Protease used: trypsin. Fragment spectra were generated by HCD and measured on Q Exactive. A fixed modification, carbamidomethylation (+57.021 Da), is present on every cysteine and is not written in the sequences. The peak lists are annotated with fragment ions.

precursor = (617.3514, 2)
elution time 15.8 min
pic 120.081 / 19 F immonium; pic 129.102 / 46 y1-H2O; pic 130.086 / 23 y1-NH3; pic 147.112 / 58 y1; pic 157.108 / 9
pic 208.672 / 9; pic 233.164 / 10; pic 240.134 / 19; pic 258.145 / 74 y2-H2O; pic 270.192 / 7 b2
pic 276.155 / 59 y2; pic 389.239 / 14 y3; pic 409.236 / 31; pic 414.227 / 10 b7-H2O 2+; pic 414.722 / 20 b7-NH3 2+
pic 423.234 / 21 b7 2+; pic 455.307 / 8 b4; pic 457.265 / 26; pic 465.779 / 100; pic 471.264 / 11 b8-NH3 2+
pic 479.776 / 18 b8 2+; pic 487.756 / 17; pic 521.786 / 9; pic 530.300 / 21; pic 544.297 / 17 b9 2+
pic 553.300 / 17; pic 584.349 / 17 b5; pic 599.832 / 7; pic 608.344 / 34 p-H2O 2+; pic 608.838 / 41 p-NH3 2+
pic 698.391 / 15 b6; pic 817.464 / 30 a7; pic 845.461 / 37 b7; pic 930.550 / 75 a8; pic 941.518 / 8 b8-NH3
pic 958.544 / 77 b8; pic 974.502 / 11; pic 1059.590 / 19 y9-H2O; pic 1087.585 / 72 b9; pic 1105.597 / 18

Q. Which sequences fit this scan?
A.
- RIGKENFIEK (0.99)

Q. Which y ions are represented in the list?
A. y1, y2 and y3.

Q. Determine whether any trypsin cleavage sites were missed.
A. The chain stayed uncut after R1 and K4, which makes 2.

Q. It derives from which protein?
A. General vesicular transport factor p115 (USO1, O60763), residues 571 to 580.